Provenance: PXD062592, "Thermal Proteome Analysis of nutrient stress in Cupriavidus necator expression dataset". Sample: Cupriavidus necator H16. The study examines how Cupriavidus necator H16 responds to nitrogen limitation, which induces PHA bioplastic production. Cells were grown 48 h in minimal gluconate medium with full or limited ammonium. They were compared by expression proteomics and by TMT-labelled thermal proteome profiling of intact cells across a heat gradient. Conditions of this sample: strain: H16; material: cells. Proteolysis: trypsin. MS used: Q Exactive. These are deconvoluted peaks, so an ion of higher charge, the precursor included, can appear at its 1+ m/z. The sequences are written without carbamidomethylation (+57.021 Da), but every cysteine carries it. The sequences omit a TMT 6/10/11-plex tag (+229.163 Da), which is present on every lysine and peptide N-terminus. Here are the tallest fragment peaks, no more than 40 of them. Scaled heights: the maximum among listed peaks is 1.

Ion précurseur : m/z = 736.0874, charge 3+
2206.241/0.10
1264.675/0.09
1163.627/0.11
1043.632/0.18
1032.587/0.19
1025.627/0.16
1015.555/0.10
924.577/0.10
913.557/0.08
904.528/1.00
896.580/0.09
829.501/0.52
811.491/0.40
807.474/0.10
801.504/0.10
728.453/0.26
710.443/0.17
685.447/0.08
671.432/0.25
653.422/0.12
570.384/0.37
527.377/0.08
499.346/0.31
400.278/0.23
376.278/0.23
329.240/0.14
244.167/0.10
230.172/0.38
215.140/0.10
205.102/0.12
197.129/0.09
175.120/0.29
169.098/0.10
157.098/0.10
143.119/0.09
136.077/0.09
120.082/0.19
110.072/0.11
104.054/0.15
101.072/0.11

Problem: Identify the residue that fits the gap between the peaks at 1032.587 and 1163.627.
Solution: Difference 131.040, in line with methionine (M) (residue mass 131.040).

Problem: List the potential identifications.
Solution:
- VAVATGTITMQPATFTLVR (prob. 99%)

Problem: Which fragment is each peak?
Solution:
101.07 imm(Q)
104.05 imm(M)
120.08 imm(F)
169.10 int. PA
175.12 y(1)
197.13 int. TI-H2O
215.14 int. TI
230.17 cleaved tag
329.24 b(1)
400.28 b(2)
499.35 b(3)
570.38 b(4)
653.42 b(5)-H2O
671.43 b(5)
710.44 b(6)-H2O
728.45 b(6)
801.50 a(7)
807.47 y(7)
811.49 b(7)-H2O
829.50 b(7)
904.53 y(8)
924.58 b(8)-H2O
1015.56 y(9)-NH3
1025.63 b(9)-H2O
1032.59 y(9)
1043.63 b(9)
1163.63 y(10)
1264.68 y(11)
2206.24 precursor

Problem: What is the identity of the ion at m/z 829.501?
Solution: m/z 829.501 represents b(7), namely the first 7 residues (VAVATGT), charge 1+.

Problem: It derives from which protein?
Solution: Cyclic pyranopterin monophosphate synthase (moaC, Q0KE68), residues 27 to 45.

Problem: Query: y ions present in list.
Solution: y1, y7, y8, y9, y10 and y11.

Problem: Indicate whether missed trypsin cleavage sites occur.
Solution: Count: 0.